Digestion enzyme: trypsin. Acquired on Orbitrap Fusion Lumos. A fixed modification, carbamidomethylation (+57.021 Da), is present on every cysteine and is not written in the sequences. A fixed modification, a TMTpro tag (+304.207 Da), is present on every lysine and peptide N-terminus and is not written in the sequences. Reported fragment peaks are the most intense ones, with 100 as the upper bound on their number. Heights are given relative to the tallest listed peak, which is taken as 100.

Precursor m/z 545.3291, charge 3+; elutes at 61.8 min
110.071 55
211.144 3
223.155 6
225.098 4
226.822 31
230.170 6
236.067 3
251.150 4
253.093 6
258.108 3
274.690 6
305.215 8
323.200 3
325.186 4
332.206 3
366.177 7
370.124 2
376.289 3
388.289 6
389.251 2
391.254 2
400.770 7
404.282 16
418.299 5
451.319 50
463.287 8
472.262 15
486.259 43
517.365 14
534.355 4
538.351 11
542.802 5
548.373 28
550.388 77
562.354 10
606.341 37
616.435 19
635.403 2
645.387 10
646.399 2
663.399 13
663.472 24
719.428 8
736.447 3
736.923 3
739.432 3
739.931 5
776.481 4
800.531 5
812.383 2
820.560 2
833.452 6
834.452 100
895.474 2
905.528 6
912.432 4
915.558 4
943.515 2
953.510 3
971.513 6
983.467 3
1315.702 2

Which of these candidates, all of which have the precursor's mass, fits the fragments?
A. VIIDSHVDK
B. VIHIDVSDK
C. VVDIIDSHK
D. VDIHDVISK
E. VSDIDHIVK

The answer is E.

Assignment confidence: very strong
Peak assignments:
- y_1 +K, 451.319
- y_2 +V, 550.388
- y_3 +I, 663.472
- y_4 +H, 800.531
- y_4 2+, 400.770
- y_5 +D, 915.558
- b_1 +V, 404.282
- b_3 +SD, 606.341
- b_4 +I, 719.428
- b_5 +D, 834.452
- b_6 +H, 971.513
- b_6 2+, 486.259
- b_7 2+ +I, 542.802
- a_1, 376.289
- a_6, 943.515
- int HI-CO, 223.155
- int DH-CO, 225.098
- int HI, 251.150
- int DH, 253.093
- int IDH, 366.177
- Imm-H, 110.071
- intact tag, 305.215